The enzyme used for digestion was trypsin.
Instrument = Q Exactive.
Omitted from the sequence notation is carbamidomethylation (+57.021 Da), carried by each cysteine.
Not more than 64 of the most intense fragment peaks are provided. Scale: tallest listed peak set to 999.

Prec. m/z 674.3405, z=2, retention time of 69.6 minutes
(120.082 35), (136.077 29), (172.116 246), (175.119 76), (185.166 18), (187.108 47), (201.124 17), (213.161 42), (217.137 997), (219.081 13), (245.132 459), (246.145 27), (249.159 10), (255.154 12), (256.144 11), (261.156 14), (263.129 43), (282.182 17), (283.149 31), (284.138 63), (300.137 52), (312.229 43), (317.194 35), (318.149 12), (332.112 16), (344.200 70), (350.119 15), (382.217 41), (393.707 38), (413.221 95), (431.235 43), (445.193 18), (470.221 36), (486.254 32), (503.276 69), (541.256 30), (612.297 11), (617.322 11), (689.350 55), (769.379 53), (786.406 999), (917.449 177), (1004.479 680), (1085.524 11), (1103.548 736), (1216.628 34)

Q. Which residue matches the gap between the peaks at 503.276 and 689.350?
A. The gap comes to 186.074. The residue that fits is tryptophan (W), residue mass 186.079.

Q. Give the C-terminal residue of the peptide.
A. Arginine, symbol R.

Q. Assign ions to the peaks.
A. 175.12 = y1 +R, 317.19 = y3 +AA, 503.28 = y4 +W, 689.35 = y5 +W, 786.41 = y6 +P, 393.71 = y6++, 917.45 = y7 +M, 1004.48 = y8 +S, 1103.55 = y9 +V, 1216.63 = y10 +I, 245.13 = b2 +MI, 344.20 = b3 +V, 431.24 = b4 +S, 769.38 = y6-NH3, 413.22 = b4-H2O, 217.14 = a2, 185.17 = int IV-CO, 187.11 = int VS, 213.16 = int IV, 219.08 = int SM, 256.14 = int PW-CO, 284.14 = int PW, 300.14 = int VSM-H2O, 318.15 = int VSM, 470.22 = int PWW, 541.26 = int PWWA, 612.30 = int PWWAA

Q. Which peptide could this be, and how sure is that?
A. MIVSMPWWAAR
Confidence: confident

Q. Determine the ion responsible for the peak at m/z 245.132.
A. The ion b2 accounts for m/z 245.132: the first 2 residues (MI), charge 1+.

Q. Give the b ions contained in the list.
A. b2, b3 and b4.